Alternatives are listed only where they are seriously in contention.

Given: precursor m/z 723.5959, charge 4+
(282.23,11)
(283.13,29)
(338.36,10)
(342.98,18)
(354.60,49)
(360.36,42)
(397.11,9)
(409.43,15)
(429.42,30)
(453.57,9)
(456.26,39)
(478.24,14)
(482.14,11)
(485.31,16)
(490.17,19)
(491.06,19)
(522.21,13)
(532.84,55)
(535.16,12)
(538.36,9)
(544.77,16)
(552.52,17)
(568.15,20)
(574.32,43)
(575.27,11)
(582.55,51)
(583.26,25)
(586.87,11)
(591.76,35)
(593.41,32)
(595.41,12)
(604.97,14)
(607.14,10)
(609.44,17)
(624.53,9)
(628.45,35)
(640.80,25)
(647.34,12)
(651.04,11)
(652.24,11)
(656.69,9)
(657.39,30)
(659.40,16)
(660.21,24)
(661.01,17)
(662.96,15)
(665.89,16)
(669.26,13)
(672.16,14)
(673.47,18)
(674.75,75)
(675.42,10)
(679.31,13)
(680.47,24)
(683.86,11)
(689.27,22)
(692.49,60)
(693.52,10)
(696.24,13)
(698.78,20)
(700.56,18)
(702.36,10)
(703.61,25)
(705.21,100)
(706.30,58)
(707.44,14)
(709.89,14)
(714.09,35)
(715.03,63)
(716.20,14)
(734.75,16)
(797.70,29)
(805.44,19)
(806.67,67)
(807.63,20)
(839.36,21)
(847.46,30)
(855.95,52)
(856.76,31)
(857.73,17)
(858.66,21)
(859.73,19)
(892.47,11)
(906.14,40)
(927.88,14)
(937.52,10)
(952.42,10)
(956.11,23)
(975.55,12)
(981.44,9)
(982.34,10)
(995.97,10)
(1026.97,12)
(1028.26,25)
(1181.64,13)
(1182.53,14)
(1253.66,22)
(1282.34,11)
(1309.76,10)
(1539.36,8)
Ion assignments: 360.36 y3 +GQR, 574.32 y5 +TI, 806.67 y14^2+, 855.95 y15^2+ +V, 956.11 y17^2+ +TV, 1028.26 y19^2+ +SG, 456.26 b4, 593.41 b5 +H, 354.60 b6^2+ +D, 981.44 b9 +ESG, 1181.64 b11 +TV, 591.76 b11^2+, 858.66 y7 or b17-18^2+, 575.27 y5 isotope
Likeliest peptide: RGEIHDESGTVVGSHDGYHHFTIGQR
Estimated confidence: 99%
Backbone bonds with an ion: 9 of 25
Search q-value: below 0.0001
Residues the ladder does not order: R1-I4, S8-G9, T10-V11, G13-F21, T22-I23, G24-R26

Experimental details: Biological source: Cutibacterium granulosum DSM 20700. Protein digestion was performed with trypsin. Which instrument and fragmentation? Orbitrap Fusion Lumos and CID. Fragment masses are of low resolution, good to about 0.5 m/z.